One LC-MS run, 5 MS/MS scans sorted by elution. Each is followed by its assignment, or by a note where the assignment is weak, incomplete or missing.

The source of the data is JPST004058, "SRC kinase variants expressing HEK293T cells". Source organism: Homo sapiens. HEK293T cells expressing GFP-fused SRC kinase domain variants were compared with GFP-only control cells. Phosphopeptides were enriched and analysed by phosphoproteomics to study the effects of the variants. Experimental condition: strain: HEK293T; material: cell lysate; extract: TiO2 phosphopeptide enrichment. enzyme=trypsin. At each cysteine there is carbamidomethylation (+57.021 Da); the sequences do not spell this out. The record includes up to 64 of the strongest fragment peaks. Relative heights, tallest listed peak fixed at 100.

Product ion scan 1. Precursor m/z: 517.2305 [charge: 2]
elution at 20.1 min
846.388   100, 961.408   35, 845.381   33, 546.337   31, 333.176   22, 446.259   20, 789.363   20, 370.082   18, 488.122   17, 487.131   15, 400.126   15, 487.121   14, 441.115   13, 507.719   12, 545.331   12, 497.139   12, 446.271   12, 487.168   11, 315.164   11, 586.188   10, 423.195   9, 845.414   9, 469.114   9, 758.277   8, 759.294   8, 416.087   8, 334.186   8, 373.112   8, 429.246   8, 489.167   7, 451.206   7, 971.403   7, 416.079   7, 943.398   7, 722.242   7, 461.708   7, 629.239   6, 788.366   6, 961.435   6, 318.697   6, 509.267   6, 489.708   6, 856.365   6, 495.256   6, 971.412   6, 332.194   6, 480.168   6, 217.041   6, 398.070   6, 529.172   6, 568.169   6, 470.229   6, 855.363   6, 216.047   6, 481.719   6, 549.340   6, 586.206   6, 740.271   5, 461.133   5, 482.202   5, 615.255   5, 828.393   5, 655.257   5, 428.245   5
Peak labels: {"y3+": 333.176, "y4+": 446.259, "y5+": 545.331, "y6+": 788.366, "y7+": 845.381, "y7++": 423.195, "b4+": 487.121, "b5+": 586.188, "y3-H2O+": 315.164, "y4-H2O+": 428.245, "b4-H2O+": 469.114, "b5-H2O+": 568.169, "p-NH3++": 507.719, "internal GY(+79.97)V": 400.126, "internal DGY(+79.97)": 416.087, "y5+ M+1": 546.337, "y6+ M+1": 789.363, "y7+ M+1": 846.388}
Assignment: ADGY(+79.97)VLEGK at M+2
Estimated confidence: high
Runners-up: none
Theoretical neutral mass: 1030.4372 Da
Intensity explained: 48%
Cleavages seen: 5 of 8

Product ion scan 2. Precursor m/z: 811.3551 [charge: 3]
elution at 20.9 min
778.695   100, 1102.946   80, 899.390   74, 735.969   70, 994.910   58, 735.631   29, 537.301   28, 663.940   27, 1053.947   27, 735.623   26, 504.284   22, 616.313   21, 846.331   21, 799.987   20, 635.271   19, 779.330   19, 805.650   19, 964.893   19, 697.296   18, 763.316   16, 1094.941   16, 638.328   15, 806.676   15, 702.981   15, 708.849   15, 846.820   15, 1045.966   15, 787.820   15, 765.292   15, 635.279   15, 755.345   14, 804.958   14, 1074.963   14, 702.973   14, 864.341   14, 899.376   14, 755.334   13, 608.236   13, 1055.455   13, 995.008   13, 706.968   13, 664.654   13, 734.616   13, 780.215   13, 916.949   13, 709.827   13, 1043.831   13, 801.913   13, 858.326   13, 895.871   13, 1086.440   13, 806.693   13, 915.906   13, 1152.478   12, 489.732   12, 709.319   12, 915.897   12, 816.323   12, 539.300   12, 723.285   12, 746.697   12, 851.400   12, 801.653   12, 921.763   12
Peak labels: none made
Assignment: unknown

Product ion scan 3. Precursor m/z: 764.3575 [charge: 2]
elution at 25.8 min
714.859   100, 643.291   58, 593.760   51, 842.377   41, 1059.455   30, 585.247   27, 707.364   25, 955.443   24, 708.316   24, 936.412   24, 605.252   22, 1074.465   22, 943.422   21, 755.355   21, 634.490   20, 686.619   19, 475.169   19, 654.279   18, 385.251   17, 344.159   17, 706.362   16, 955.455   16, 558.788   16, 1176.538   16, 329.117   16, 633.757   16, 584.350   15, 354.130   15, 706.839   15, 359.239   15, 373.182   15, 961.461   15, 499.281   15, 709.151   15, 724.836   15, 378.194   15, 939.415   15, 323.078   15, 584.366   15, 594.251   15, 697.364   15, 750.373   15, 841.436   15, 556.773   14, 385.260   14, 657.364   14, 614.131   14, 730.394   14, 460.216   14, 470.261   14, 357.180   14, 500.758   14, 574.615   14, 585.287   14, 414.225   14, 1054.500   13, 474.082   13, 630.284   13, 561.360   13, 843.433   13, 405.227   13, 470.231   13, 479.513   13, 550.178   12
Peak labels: {"y3+": 359.239, "y8+": 842.377, "y9+": 943.422, "y11++": 593.760, "y12++": 643.291, "b4+": 470.261, "b5+": 585.287, "y7-H3PO4+": 657.364, "y11-NH3++": 585.247}
Assignment: IEVQDTSGGTT(+79.97)ALR
Estimated confidence: very low
Runners-up: IEVQDTSGGT(+79.97)TALR [very low]
Positional isomers that this scan does not fully resolve.

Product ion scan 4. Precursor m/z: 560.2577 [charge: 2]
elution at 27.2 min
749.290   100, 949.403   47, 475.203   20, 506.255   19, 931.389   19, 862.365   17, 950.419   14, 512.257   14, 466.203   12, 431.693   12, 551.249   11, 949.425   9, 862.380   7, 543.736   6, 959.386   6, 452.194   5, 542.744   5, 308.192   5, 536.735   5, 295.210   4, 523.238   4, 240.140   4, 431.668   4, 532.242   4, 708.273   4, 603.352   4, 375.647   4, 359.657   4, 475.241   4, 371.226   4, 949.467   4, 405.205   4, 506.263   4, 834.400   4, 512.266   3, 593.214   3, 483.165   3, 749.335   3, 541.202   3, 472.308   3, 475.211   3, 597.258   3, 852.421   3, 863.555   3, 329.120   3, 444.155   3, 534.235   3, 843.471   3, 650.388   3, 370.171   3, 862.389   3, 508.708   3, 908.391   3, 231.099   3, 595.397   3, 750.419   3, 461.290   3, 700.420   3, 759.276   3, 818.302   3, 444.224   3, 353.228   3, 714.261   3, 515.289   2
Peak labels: {"y3+": 405.205, "y4+": 506.255, "y5+": 749.290, "y6+": 862.365, "y6++": 431.693, "y7+": 949.403, "y7++": 475.203, "b4+": 371.226, "y7-H2O+": 931.389, "y7-H2O++": 466.203, "y8-NH3++": 523.238, "p-H2O++": 551.249, "internal TE": 231.099, "internal SLY(+79.97)": 444.155}
Assignment: GLSLY(+79.97)TTER
Estimated confidence: high
Runners-up: none
Theoretical neutral mass: 1118.5009 Da
Precursor error: -0.1 ppm
Intensity explained: 57%
Cleavages seen: 5 of 8
Termini: one end was not made by the enzyme

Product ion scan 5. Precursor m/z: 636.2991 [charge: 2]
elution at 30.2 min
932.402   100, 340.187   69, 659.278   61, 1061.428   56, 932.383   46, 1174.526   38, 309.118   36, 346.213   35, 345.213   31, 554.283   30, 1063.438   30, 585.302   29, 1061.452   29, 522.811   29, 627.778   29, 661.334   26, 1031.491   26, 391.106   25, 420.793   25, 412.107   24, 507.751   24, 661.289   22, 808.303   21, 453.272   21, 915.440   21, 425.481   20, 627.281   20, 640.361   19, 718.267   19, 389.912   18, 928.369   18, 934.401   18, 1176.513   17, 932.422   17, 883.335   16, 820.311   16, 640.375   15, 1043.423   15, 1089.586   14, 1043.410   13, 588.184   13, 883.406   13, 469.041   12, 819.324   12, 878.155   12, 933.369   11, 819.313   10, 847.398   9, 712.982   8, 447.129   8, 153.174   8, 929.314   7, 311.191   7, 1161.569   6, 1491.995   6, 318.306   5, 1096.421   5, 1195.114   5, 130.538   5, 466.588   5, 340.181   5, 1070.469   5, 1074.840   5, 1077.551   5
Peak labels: {"y3+": 345.213, "y5+": 659.278, "y6+": 819.313, "y7+": 932.402, "y8+": 1061.428, "y9+": 1174.526, "b3+": 340.187, "b4+": 453.272, "y8-H2O+": 1043.423, "p-H2O++": 627.281, "p-NH3++": 627.778}
Assignment: PLELCY(+79.97)APTK
Estimated confidence: fairly high
Runners-up: none
Theoretical neutral mass: 1270.5669 Da
Precursor error: +13.2 ppm
Intensity explained: 34%
Cleavages seen: 6 of 9